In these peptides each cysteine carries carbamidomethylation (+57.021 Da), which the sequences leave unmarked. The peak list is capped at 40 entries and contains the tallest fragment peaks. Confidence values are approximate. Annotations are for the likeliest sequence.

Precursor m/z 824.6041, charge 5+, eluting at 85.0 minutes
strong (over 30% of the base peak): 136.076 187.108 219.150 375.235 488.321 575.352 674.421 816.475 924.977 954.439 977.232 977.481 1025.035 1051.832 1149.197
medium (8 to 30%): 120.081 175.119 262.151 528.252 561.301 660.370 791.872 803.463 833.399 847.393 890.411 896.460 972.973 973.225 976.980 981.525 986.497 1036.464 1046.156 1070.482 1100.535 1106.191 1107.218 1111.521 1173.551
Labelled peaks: y5 = 575.35, Y immonium = 136.08, y16++ = 924.98, a2 = 187.11, b17++ = 954.44, y18++ = 1025.04, y6 = 674.42, b28+++ = 1051.83, y3 = 375.24, b30+++ = 1149.20, y4 = 488.32, y7 = 803.46, b19-H2O++ = 1070.48, y17++ = 981.53, y1 = 175.12, b29+++ = 1106.19, b16++ = 890.41, y2 = 262.15, y15++ = 896.46
Top hit: DVPGDRTTIDLTHEDNQYSIGNLRPDTEYEVSLISR, 90%
Elemental formula: C175H276N50O65; Calculated mass: 4117.9829 Da; Matched intensity: 61%; Bonds covered: 14 of 35; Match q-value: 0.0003; Taxon: Mus musculus; Precursor neutral mass: 4117.984 Da
Another precursor seems to contribute: FVDGLMIHSGDPVNYYVDTAVR, 3+, precursor 823.40. Ions: y5 = 561.30, y6 = 660.37, y8 = 986.50, y9 = 1100.54

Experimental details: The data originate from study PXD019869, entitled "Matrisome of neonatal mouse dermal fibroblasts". The analysed material came from Mus musculus. Sample details: material: extracellular matrix deposited by neonatal dermal fibroblasts; genotype: wild type; extract: decellularized matrix, urea solubilized, deglycosylated, Lys-C/trypsin digest. Peptides were generated by digestion with trypsin. What were the spectra measured on? LTQ Orbitrap Velos.